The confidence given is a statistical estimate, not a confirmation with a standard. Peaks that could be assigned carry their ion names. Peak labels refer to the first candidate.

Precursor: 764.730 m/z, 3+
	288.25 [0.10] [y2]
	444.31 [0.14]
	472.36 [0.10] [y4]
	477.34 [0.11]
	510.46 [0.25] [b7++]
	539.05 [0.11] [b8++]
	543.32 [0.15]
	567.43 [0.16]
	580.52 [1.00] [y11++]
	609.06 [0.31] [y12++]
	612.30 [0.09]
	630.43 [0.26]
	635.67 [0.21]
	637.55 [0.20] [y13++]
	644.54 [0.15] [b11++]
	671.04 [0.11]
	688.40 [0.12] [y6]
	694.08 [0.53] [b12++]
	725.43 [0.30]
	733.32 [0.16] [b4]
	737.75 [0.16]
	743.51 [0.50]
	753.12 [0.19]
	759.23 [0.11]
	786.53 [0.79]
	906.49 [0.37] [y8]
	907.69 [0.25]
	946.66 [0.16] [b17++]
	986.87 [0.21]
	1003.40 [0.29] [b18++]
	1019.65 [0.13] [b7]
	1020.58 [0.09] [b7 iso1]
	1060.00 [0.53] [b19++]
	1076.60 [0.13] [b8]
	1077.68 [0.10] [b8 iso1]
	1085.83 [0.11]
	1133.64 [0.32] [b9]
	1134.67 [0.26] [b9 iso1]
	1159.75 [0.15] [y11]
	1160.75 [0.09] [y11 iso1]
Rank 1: [+229.1629]-MC[+57.0215]IVTNAGGPGVM[+15.9949]ATDALIR
How sure: 0.90
Molecular formula: C93[13C]4H167N26[15N]O30S3
Theoretical neutral mass: 2291.1639 Da
Share of listed intensity explained: 59%
Cleavages seen: 11 of 19
Protein: Acetyl-CoA synthetase (PAPYR_6378, A0ABQ8UIG0)
Protein positions: 304-323
Order not fixed by the main ion series: M1-V4, T5-A7, P10-G11, M13-A14, T15-D16

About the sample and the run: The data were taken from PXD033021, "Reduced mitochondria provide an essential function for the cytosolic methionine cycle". Organism: Paratrimastix pyriformis. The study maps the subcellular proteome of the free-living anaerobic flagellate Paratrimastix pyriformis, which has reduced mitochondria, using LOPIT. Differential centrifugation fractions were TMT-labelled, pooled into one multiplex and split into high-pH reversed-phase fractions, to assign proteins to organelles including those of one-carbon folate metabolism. Sample conditions: material: cells; tmt channels: differential centrifugation subcellular fractions (LOPIT). The proteins underwent trypsin digestion. Data were collected with CID fragmentation on Orbitrap Fusion. The fragment scans are low resolution (about ±0.5 m/z).